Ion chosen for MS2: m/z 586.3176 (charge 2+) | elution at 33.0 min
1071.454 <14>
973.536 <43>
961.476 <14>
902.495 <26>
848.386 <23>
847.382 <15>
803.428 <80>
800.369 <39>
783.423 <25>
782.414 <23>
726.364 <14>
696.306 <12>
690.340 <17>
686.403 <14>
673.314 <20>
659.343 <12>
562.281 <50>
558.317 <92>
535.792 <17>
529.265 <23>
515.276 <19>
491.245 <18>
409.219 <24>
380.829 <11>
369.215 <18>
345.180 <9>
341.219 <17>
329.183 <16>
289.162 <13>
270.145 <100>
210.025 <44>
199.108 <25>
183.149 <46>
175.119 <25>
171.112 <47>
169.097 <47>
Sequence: TPAVIQAGSEAK (prob. 99%)
Mods: none
Formula: C50H86N14O18
Error: -3.2 ppm
Protein match: Alpha-2-macroglobulin (LOC106580921, A0A1S3NRT6)
Position in protein: 35-46
Taxon: Salmo salar
Peptide ends: one end was not made by the enzyme
Fragment annotation: 169.097 is internal PA; 171.112 is a2; 199.108 is b2; 270.145 is b3; 329.183 is y3-H2O; 341.219 is a4; 369.215 is b4; 491.245 is y5; 535.792 is y11²⁺; 562.281 is y6; 673.314 is y7-NH3; 690.340 is y7; 803.428 is y8; 902.495 is y9; 973.536 is y10

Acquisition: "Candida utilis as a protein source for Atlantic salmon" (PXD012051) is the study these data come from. Organism(s): Salmo salar. Experimental condition: material: blood plasma. For digestion, trypsin was used. What were the spectra measured on? Q Exactive.